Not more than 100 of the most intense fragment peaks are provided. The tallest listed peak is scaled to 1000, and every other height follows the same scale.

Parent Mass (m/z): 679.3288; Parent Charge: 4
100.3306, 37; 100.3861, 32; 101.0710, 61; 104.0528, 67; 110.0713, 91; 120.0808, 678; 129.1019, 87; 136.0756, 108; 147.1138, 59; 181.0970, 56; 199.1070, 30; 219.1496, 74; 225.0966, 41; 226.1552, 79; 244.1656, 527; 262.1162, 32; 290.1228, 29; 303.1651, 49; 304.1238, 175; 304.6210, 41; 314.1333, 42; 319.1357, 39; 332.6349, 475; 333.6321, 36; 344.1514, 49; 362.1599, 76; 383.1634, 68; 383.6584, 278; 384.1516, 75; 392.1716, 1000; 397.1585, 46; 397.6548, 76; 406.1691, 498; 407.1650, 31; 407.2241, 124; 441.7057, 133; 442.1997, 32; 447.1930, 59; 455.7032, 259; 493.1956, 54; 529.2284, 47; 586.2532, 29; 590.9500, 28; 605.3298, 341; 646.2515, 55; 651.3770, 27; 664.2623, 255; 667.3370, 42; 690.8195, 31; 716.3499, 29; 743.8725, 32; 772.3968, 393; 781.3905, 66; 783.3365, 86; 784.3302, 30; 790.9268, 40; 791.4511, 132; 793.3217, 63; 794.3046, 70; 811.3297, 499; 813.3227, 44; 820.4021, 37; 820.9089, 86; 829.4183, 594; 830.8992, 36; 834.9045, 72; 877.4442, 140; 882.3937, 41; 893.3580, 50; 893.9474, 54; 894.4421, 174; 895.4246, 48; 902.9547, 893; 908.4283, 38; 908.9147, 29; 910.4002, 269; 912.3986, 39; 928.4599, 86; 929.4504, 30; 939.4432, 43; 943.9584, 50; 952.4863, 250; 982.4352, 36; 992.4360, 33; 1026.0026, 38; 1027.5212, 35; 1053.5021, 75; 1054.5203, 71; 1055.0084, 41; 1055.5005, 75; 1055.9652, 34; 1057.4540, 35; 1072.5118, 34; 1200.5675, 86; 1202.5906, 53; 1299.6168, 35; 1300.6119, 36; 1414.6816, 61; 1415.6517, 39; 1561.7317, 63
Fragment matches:
- y1, 147.1138
- y2, 244.1656
- y3, 407.2241
- y5, 605.3298
- y5++, 303.1651
- y8, 877.4442
- y11, 1202.5906
- y13++, 743.8725
- y14++, 772.3968
- y15++, 829.4183
- y16++, 902.9547
- y17++, 952.4863
- y18++, 1026.0026
- y19++, 1054.5203
- b2, 225.0966
- b3, 362.1599
- b4, 493.1956
- b5++, 304.1238
- b6, 664.2623
- b6++, 332.6349
- b7, 811.3297
- b7++, 406.1691
- b8, 910.4002
- b8++, 455.7032
- b9, 1057.4540
- b9++, 529.2284
- b10++, 586.2532
- b19++, 1055.5005
- y1-H2O, 129.1019
- y2-H2O, 226.1552
- y6-NH3, 716.3499
- y15-H2O++, 820.4021
- y15-NH3++, 820.9089
- y16-H2O++, 893.9474
- y16-NH3++, 894.4421
- y17-NH3++, 943.9584
- b3-H2O, 344.1514
- b6-H2O, 646.2515
- b7-H2O, 793.3217
- b7-NH3, 794.3046
- b7-H2O++, 397.1585
- b7-NH3++, 397.6548
- b8-NH3, 893.3580
- b8-NH3++, 447.1930
- b17-NH3++, 939.4432
- b18-H2O++, 982.4352
- a7, 783.3365
- internal PT-H2O, 181.0970
- internal PT, 199.1070
- internal FN, 262.1162
- Imm-Q, 101.0710
- Imm-M, 104.0528
- Imm-H, 110.0713
- Imm-F, 120.0808
- Imm-Y, 136.0756
Interpretation: HSHMNGFVFNGQRPLDGSQPTYPK
Reliability: 99%
Lower-ranked matches: none
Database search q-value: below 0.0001
Residues whose order the peaks leave open: H1-S2, Q12-R13, P14-D16, G17-Q19, P20-T21

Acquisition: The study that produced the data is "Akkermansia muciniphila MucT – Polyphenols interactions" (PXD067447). Source species: Akkermansia muciniphila ATCC BAA-835. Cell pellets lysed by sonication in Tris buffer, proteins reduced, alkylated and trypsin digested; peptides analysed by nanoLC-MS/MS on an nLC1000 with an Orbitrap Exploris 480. Experimental condition: strain: MucT (ATCC BAA-835); material: cells; medium: basal medium; treatment: vehicle control; time: 12 h. Digestion was done with trypsin. MS/MS on Orbitrap Exploris 480, fragmentation by HCD.